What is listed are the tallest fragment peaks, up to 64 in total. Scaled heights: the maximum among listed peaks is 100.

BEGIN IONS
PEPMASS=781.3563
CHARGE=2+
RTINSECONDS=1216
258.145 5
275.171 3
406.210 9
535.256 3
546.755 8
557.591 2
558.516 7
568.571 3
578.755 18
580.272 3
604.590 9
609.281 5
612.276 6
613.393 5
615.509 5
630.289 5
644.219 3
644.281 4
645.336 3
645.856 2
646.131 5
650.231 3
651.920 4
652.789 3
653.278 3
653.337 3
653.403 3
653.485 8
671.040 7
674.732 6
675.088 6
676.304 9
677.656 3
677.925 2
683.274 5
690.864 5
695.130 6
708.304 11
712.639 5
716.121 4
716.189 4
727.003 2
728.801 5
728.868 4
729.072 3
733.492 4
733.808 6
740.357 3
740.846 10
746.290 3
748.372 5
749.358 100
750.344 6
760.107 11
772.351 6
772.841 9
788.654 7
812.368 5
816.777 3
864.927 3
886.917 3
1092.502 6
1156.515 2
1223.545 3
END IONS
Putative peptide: RM(+15.99)EELHSQEMQK
Assignment confidence: probable
Modifications: oxidation on M2 | Formula: C62H104N20O23S2 | Mass error: -2.8 ppm | Backbone bonds with an ion: 5 of 11 | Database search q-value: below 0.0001 | Protein match: Splicing factor, proline- and glutamine-rich (Sfpq, Q8VIJ6) | Protein positions: 540-551 | Residues the ladder does not order: R1-H6, S7-Q8
Ion assignments:
y_2-NH3: 258.145
y_2: 275.171
y_3: 406.210
y_4: 535.256
b_9 2+: 578.755
b_10 2+: 644.281
b_11 2+: 708.304
b_6-CH4SO: 748.372
p-CH4SO 2+: 749.358
y_6: 750.344
p-H2O 2+: 772.351
p-NH3 2+: 772.841
b_6: 812.368
b_9-CH4SO: 1092.502
b_9: 1156.515
b_10-CH4SO: 1223.545

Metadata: Organism of origin: Mus musculus. The sample: material: brain lysate; extract: RNA pulldown eluate (biotin elution). Enzyme: trypsin. Recorded on Q Exactive HF.